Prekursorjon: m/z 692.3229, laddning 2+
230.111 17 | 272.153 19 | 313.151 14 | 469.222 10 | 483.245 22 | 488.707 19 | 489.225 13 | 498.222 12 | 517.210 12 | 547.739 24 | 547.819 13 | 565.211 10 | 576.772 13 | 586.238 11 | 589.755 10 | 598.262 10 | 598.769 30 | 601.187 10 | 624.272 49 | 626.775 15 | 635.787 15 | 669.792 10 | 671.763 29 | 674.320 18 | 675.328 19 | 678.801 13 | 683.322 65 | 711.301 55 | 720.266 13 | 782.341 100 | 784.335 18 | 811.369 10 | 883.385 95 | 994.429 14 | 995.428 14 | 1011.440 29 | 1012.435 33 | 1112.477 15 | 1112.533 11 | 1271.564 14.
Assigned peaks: 782.34 [y7] | 883.39 [y8] | 683.32 [parent-H2O++] | 711.30 [y6] | 624.27 [y5] | 1012.44 [y9 13C] | 1011.44 [y9] | 547.74 [y10-H2O++] | 483.25 [b5-H2O] | 272.15 [b3] | 230.11 [internal-TQ] | 626.78 [y12-H2O++] | 635.79 [y12++] | 1112.48 [y10] | 598.26 [y11-H2O++]
Peptide: LGTTQTASYC[Carbamidomethyl]GPK, 99%
Molecular formula: C58H94N16O21S
Matched intensity: 61%
Bond coverage: 7 of 12
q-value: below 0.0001
Measured neutral mass: 1382.631 Da
Cleavage: one end was not made by the enzyme

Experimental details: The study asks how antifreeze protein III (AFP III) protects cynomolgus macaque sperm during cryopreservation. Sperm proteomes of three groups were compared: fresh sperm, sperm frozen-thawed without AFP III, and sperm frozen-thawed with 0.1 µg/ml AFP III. Sample conditions: organism: Macaca fascicularis; material: sperm. Protease for the digest: trypsin. Recorded on timsTOF Pro.